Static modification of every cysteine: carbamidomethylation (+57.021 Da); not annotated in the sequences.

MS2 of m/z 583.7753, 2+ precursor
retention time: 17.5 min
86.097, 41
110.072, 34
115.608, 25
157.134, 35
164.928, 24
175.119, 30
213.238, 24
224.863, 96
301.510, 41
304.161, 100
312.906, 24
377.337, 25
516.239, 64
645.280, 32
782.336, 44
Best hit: LAEAHEPDER (0.99)
Modifications: none
Elemental formula: C48H75N15O19
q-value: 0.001
Residues the ladder does not order: L1-A4, P7-D8
Ion assignments: 175.119 is y1 +R | 304.161 is y2 +E | 516.239 is y4 +PD | 645.280 is y5 +E | 782.336 is y6 +H | 157.134 is a2 | 86.097 is imm(L/I) | 110.072 is imm(H)

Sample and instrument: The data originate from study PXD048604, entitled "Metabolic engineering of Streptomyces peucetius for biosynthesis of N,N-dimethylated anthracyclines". In terms of species, the sample is from Streptomyces peucetius subsp. caesius. For digestion, trypsin was used. MS/MS on Q Exactive HF, fragmentation by HCD.